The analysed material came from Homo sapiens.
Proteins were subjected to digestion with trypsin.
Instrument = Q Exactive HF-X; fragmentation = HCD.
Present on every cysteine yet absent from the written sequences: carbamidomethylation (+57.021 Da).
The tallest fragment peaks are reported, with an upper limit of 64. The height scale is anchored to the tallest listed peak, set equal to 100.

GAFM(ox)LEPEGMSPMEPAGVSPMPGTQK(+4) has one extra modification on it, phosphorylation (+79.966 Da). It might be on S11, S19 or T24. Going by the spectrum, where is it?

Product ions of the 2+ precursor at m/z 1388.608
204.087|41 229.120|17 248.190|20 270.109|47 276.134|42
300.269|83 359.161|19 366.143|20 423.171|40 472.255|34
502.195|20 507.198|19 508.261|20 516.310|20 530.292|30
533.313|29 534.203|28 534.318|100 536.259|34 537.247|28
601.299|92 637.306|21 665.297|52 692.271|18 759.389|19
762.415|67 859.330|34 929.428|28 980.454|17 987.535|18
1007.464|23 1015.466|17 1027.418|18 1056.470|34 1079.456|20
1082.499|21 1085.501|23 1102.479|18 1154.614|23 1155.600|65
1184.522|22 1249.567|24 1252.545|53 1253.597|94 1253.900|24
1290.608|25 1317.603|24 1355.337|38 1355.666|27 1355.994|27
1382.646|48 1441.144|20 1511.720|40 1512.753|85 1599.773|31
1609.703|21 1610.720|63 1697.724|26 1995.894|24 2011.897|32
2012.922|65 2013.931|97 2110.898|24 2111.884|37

The modified site is S19, giving GAFM(ox)LEPEGMSPMEPAGVS(ph)PMPGTQK(+4). Putting the modification on S19 matches y5 at 534.318 and y7 at 762.415; putting it on T24 does not. Agreement with y12 at 1253.597, y13 at 1382.646 and y15 at 1610.720 is found for S19 but not for S11.

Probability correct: 99%
Interpreted peaks:
y5 534.318
y7 762.415
y8 929.428
y10 1085.501
y12 1253.597
y13 1382.646
y15 1610.720
y20++ 1056.470
b3 276.134
b4 423.171
b5 536.259
b6 665.297
b10 1079.456
b20 2111.884
y5-H2O 516.310
y10-H3PO4 987.535
y12-H3PO4 1155.600
y15-H3PO4 1512.753
y16-H3PO4 1599.773
y20-H3PO4 2013.931
y20-H3PO4++ 1007.464
b5-CH4SO 472.255
b6-CH4SO 601.299
a5 508.261
a6 637.306
internal PEGMS 502.195